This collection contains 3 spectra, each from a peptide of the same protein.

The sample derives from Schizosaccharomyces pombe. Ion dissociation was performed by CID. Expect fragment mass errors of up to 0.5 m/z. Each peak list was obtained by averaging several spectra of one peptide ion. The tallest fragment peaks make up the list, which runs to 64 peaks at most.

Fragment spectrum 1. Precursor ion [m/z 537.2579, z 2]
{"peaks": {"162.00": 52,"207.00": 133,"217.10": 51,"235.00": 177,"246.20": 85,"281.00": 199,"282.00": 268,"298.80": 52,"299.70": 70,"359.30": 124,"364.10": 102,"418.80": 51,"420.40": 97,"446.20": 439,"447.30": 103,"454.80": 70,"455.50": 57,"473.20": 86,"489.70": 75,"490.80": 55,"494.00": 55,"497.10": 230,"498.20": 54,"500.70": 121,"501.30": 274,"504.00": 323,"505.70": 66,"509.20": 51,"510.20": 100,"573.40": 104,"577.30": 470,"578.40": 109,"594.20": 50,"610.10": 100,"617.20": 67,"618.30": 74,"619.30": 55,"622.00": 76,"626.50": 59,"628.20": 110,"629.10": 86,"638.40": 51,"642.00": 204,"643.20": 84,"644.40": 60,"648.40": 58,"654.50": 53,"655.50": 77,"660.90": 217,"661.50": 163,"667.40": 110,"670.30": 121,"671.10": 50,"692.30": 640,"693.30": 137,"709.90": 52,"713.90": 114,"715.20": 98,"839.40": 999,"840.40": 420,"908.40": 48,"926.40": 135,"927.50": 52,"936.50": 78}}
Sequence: FSFDMSLAR, 99%
Ion assignments: 207.00 [a2], 217.10 [b2-H2O], 235.00 [b2], 246.20 [y2], 359.30 [y3], 364.10 [b3-H2O], 420.40 [y7^2], 446.20 [y4], 447.30 [y4 isotope], 497.10 [b4], 498.20 [b4 isotope], 577.30 [y5], 578.40 [y5 isotope], 610.10 [b5-H2O], 628.20 [b5], 692.30 [y6], 693.30 [y6 isotope], 715.20 [b6], 839.40 [y7], 840.40 [y7 isotope], 908.40 [y8-H2O], 926.40 [y8], 927.50 [y8 isotope]

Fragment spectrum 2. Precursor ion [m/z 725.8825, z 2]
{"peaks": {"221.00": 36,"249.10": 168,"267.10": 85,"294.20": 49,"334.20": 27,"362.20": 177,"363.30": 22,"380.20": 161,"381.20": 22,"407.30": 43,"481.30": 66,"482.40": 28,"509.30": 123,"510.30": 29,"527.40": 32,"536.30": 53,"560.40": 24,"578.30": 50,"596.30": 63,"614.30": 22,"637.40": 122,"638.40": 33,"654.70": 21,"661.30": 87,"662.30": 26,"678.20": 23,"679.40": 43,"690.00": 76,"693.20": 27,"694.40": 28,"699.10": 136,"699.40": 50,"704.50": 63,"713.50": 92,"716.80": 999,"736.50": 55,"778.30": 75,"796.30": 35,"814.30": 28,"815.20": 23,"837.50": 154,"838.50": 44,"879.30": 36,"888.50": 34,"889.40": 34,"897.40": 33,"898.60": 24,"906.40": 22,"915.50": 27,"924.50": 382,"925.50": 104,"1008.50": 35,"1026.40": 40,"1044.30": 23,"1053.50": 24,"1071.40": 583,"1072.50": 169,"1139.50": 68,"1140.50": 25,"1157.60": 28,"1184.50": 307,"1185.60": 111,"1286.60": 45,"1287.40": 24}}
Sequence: EHIFSTVTEIFK, 99%
Ion assignments: 249.10 [b2-H2O], 267.10 [b2], 294.20 [y2], 362.20 [b3-H2O], 363.30 [b3-H2O isotope], 380.20 [b3], 381.20 [b3 isotope], 407.30 [y3], 509.30 [b4-H2O], 510.30 [b4-H2O isotope], 536.30 [y4], 596.30 [b5-H2O], 614.30 [b5], 637.40 [y5], 638.40 [y5 isotope], 661.30 [y11^2], 716.80 [prec-H2O^2], 736.50 [y6], 796.30 [b7-H2O], 814.30 [b7], 837.50 [y7], 838.50 [y7 isotope], 897.40 [b8-H2O], 898.60 [b8-H2O isotope], 906.40 [y8-H2O], 915.50 [b8], 924.50 [y8], 925.50 [y8 isotope], 1026.40 [b9-H2O], 1053.50 [y9-H2O], 1071.40 [y9], 1072.50 [y9 isotope], 1139.50 [b10-H2O], 1140.50 [b10-H2O isotope], 1157.60 [b10], 1184.50 [y10], 1185.60 [y10 isotope], 1286.60 [b11-H2O], 1287.40 [b11-H2O isotope]

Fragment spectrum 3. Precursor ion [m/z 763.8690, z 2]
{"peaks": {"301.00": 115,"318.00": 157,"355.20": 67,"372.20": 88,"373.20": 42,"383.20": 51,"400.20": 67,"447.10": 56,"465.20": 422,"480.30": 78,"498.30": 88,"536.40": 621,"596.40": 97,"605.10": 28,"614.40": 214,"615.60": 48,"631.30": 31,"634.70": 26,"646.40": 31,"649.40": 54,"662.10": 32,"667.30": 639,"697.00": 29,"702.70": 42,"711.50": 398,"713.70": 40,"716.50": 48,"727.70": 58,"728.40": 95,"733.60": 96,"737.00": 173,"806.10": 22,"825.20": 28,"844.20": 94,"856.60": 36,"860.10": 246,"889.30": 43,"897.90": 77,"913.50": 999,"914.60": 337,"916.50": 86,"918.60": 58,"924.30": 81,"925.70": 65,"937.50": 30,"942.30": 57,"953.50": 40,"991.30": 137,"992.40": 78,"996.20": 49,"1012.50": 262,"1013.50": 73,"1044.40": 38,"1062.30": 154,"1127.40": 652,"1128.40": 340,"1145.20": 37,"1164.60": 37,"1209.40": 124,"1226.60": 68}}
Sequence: ANDVDVFVMAFGGGK, 99%
Ion assignments: 301.00 [b3], 318.00 [y4], 372.20 [a4], 383.20 [b4-NH3], 400.20 [b4], 447.10 [y5-H2O], 465.20 [y5], 536.40 [y6], 667.30 [y7], 728.40 [y14^2], 860.10 [b8], 913.50 [y9], 914.60 [y9 isotope], 991.30 [b9], 992.40 [b9 isotope], 1012.50 [y10], 1013.50 [y10 isotope], 1044.40 [b10-H2O], 1062.30 [b10], 1127.40 [y11], 1128.40 [y11 isotope], 1209.40 [b11], 1226.60 [y12]

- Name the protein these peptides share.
  Histidine--tRNA ligase, mitochondrial (hts1, O43011).

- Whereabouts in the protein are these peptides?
  EHIFSTVTEIFK (106-117), FSFDMSLAR (351-359), ANDVDVFVMAFGGGK (455-469).

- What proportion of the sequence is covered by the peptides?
  Coverage 6% (36/563 residues).